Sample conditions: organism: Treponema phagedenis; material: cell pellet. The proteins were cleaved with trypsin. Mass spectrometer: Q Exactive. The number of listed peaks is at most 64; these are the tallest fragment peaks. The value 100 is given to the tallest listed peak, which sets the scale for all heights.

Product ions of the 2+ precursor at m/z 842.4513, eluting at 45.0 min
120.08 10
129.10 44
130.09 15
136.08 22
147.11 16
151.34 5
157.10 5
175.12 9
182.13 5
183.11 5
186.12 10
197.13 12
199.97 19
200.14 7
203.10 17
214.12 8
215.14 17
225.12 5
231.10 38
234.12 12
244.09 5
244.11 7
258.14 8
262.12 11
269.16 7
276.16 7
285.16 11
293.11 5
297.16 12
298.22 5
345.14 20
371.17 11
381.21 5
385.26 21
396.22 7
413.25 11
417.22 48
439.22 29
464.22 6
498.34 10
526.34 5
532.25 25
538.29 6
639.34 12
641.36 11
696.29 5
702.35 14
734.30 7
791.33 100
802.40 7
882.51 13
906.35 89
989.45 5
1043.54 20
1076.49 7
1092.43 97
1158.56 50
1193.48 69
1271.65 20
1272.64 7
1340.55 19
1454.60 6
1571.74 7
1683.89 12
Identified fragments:
  147.11 y1
  276.16 y2
  439.22 y3
  538.29 y4
  639.34 y5
  802.40 y6
  1043.54 y9
  1158.56 y10
  1271.65 y11
  200.14 b2
  413.25 b4
  526.34 b5
  641.36 b6
  882.51 b9
  129.10 y1-H2O
  130.09 y1-NH3
  258.14 y2-H2O
  182.13 b2-H2O
  183.11 b2-NH3
  297.16 b3-NH3
  396.22 b4-NH3
  385.26 a4
  498.34 a5
  285.16 int. ANV
  136.08 imm(Y)
Rank 1: KANVIN(deam)GLAYTVYEK [0.99]
Molecular formula: C77H122N18O24; Calculated mass: 1682.8879 Da; Mass error: +0.1 ppm